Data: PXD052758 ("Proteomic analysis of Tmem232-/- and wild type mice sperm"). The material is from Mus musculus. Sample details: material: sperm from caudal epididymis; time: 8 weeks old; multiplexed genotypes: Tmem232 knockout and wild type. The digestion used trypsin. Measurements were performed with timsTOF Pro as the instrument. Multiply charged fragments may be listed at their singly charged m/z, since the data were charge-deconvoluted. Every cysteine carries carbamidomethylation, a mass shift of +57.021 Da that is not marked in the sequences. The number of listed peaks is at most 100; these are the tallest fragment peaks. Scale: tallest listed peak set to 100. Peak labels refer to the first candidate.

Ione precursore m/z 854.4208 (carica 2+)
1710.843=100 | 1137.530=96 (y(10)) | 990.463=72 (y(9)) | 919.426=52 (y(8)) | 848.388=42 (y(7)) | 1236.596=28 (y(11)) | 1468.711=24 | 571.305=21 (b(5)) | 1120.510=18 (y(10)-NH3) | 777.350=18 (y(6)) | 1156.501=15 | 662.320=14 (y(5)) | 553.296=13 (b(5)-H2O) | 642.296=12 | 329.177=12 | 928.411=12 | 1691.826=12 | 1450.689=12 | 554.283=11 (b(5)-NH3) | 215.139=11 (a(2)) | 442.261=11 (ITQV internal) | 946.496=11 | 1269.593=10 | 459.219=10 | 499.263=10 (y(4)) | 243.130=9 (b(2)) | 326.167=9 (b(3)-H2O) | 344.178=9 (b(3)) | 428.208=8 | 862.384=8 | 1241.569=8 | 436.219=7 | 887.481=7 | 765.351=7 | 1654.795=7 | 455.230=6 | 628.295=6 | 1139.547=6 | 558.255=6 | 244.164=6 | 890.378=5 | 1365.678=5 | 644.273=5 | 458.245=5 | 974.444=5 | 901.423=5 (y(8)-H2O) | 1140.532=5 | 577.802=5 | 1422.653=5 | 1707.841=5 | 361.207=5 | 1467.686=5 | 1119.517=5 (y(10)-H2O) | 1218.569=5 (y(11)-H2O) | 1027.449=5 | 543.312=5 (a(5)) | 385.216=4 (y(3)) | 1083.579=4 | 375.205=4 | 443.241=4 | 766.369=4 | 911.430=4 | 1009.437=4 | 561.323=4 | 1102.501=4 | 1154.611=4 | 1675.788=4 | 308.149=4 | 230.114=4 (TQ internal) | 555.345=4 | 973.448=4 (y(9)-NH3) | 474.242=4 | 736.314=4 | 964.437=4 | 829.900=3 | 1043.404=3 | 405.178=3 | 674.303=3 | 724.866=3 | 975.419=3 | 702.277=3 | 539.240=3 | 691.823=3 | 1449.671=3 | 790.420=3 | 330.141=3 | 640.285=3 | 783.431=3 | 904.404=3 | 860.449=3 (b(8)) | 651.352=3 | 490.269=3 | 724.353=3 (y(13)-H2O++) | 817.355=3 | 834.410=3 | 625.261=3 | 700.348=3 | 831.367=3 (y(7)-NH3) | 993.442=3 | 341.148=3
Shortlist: {"EITQVFAAADYNHTK": "99%"}
Modifications: none; Molecular formula: C76H114N20O25; Calculated mass: 1706.8264 Da; Matched intensity: 49%; Source protein: EF-hand domain-containing family member C2 (Efhc2, Q9D485); Taxon: Mus musculus; Measured neutral mass: 1706.827 Da; Order not shown by the fragments: E1-I2, H13-K15